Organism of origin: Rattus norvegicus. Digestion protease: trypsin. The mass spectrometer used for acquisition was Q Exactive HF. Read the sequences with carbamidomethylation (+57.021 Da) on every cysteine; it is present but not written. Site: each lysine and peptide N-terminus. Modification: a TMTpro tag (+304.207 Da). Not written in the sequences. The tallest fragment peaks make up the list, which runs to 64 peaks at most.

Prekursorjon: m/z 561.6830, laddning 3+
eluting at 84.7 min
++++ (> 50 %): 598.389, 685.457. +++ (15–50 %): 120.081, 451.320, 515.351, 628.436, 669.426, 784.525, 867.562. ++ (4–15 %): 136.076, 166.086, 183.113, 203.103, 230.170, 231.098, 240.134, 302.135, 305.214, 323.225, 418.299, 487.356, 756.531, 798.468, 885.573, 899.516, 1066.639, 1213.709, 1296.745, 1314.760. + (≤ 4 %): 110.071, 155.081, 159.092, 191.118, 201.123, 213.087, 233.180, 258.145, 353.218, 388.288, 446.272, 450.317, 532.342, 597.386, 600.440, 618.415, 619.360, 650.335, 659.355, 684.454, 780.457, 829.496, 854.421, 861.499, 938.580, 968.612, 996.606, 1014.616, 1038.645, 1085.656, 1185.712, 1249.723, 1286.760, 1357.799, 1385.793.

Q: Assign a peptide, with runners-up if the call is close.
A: PILGVTEAFK
Certainty: 0.99

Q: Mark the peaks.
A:
* 451.320 = y1
* 598.389 = y2
* 669.426 = y3
* 798.468 = y4
* 899.516 = y5
* 515.351 = b2
* 628.436 = b3
* 685.457 = b4
* 784.525 = b5
* 885.573 = b6
* 1014.616 = b7
* 1085.656 = b8
* 780.457 = y4-18
* 867.562 = b6-18
* 996.606 = b7-18
* 487.356 = a2
* 600.440 = a3
* 756.531 = a5
* 183.113 = internal-VT-18
* 201.123 = internal-VT
* 203.103 = internal-TE-28
* 213.087 = internal-TE-18
* 231.098 = internal-TE
* 240.134 = internal-GVT-18
* 258.145 = internal-GVT
* 302.135 = internal-TEA
* 120.081 = imm F
* 305.214 = whole tag